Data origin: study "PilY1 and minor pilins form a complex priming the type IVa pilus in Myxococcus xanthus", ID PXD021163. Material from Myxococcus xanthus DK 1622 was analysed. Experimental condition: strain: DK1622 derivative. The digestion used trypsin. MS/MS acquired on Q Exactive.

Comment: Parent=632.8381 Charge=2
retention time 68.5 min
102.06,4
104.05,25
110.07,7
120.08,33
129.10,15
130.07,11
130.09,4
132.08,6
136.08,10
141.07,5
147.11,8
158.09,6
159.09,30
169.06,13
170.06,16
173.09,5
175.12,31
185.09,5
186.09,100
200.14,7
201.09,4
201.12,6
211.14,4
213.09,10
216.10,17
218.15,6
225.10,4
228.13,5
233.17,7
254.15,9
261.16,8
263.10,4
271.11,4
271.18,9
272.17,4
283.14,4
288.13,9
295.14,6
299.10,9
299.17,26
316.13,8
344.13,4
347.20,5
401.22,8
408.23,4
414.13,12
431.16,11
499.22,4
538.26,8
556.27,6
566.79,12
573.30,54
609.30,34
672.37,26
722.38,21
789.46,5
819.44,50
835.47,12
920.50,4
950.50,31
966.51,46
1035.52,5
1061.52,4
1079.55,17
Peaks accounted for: 175.12 y1 +R, 347.20 y3 +TA, 573.30 y5 +PE, 672.37 y6 +V, 819.44 y7 +F, 966.51 y8 +F, 186.09 b2 +AN, 299.17 b3 +I, 556.27 y5-NH3, 401.22 y7-H2O++, 169.06 b2-NH3, 158.09 a2, 271.18 a3, 173.09 internal-TA, 200.14 internal-NI-CO, 228.13 internal-NI, 233.17 internal-IF-CO, 261.16 internal-IF, 295.14 internal-FF, 408.23 internal-IFF, 102.06 immonium E, 120.08 immonium F
Best hit: ANIFFVPETAR
ID confidence: 0.99
Calculated mass: 1263.6612 Da
Error: +0.4 ppm
Protein match: Iron-sulfur cluster-binding protein, Rieske family (MXAN_6489, Q1CYB2)
Taxon: Myxococcus xanthus
Order not fixed by the main ion series: A1-N2, P7-E8, T9-A10